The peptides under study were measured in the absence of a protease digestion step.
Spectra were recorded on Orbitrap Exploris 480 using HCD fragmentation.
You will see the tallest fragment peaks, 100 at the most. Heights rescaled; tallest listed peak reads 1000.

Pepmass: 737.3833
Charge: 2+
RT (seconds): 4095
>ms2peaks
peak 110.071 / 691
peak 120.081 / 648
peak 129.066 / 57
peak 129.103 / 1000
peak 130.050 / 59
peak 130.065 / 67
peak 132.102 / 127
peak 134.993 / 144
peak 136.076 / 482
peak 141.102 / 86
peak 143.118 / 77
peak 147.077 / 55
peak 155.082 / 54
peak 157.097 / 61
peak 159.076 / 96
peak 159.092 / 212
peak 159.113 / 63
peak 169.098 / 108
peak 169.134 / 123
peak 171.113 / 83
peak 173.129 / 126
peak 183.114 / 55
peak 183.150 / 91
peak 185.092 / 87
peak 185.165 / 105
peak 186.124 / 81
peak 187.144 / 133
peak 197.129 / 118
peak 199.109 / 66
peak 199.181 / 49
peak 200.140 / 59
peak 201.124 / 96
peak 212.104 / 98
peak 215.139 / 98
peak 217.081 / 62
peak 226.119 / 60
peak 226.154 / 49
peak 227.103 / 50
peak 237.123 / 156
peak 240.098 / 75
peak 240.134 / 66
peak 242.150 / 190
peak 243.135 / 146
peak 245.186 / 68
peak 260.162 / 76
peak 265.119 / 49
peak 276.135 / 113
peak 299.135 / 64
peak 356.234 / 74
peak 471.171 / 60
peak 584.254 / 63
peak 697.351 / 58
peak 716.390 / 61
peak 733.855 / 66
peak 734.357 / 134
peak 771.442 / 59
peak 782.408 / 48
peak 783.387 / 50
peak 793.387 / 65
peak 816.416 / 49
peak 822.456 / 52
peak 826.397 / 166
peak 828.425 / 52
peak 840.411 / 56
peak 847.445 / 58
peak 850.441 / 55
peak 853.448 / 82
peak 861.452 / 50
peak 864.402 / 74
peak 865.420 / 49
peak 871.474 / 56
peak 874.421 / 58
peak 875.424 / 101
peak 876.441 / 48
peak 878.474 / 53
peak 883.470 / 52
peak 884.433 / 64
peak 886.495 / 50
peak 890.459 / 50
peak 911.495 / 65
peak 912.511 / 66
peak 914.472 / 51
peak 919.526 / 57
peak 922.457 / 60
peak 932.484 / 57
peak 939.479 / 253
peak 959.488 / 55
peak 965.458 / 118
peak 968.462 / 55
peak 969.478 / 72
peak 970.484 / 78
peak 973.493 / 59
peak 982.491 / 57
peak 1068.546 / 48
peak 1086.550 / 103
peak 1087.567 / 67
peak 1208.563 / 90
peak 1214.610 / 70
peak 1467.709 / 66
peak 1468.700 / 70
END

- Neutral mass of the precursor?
  1472.752 Da, found by subtracting 1.00728 from the m/z and multiplying the difference by 2.

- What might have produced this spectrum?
  KNLPDEEIFQQL
Match confidence: 99%
Not ruled out: none close

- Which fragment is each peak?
  - 120.08: imm(F)
- 132.10: y(1)
- 226.12: b(2)-NH3
- 242.15: y(2)-H2O
- 243.14: y(2)-NH3
- 260.16: y(2)
- 356.23: b(3)
- 697.35: b(6)
- 826.40: b(7)
- 922.46: b(8)-NH3
- 939.48: b(8)
- 1068.55: b(9)-H2O
- 1086.55: b(9)
- 1214.61: b(10)